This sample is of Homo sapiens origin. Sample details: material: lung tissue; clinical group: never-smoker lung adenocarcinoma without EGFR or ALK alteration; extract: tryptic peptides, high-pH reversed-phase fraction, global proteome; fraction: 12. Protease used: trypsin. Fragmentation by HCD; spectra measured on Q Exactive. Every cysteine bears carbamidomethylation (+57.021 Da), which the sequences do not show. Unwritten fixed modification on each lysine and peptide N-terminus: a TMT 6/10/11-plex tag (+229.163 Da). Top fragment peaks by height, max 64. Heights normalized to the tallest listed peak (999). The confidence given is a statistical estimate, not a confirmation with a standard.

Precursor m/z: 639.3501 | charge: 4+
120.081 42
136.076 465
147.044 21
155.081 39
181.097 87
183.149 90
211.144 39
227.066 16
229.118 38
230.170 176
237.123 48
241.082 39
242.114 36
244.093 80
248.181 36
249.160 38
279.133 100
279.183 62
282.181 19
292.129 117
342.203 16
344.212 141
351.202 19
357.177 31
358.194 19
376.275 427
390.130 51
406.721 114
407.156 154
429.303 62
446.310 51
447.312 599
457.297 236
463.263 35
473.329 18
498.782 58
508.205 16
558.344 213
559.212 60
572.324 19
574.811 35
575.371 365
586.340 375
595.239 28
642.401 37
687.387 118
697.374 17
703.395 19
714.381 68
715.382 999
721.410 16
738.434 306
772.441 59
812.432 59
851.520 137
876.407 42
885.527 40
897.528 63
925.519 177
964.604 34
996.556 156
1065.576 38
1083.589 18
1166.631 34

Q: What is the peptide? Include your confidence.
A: NLEEPLASTYQDILYQAK, 99%

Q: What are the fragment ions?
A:
  376.275 y1
  447.312 y2
  575.371 y3
  738.434 y4
  851.520 y5
  964.604 y6
  344.212 b1
  457.297 b2
  586.340 b3
  715.382 b4
  812.432 b5
  925.519 b6
  996.556 b7
  1083.589 b8
  721.410 y4-NH3
  697.374 b4-H2O
  1065.576 b8-H2O
  1166.631 b9-H2O
  429.303 a2
  558.344 a3
  687.387 a4
  897.528 a6
  183.149 internal-PL-CO
  211.144 internal-PL
  229.118 internal-DI
  244.093 internal-QD
  282.181 internal-PLA
  292.129 internal-YQ
  342.203 internal-DIL
  357.177 internal-QDI
  407.156 internal-YQD
  508.205 internal-TYQD
  136.076 imm(Y)
  230.170 whole tag

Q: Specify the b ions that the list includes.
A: b1, b2, b3, b4, b5, b6, b7 and b8.